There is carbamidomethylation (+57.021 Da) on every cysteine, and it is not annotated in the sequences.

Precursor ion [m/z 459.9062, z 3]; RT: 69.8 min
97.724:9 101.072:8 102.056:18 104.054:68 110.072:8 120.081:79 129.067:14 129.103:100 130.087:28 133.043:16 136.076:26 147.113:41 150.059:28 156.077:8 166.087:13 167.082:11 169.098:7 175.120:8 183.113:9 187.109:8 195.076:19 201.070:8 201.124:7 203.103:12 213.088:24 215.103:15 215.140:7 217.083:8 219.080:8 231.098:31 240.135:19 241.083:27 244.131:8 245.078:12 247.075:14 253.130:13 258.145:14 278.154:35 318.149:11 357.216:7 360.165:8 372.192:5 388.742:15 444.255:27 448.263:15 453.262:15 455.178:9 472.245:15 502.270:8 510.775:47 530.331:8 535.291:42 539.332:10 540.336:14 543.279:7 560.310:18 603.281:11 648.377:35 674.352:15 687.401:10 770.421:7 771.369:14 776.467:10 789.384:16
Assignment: EEVDEKLSGIMK (confident, 99%)
Mass error: +8.0 ppm | Share of listed intensity explained: 58% | Bond coverage: 9 of 11 | Protein match: Glutamate dehydrogenase (NEMVEDRAFT_v1g169502, A7SE06) | Species: Nematostella vectensis | Precursor neutral mass: 1376.697 Da
Annotated peaks:
129.10,y1-18
104.05,M immonium
510.78,y9^2
535.29,y5
147.11,y1
648.38,y6
278.15,y2
231.10,a2
130.09,y1-17
444.26,y8-18^2
241.08,b2-18
240.14,internal EK-18
560.31,y10^2
102.06,a1
215.10,internal VD
472.25,internal VDEK
448.26,y4
388.74,y7^2
453.26,y8^2
258.15,internal EK
245.08,internal DE
776.47,y7
183.11,internal LS-18
455.18,b4-18
217.08,internal DE-28
187.11,internal VD-28
201.12,internal LS

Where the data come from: Sample from Nematostella vectensis. The sample: material: whole polyps (3 females pooled); strain: North Carolina population; treatment: control (20 °C, normal conditions). Protease for the digest: trypsin. Instrument and fragmentation method: Q Exactive, HCD.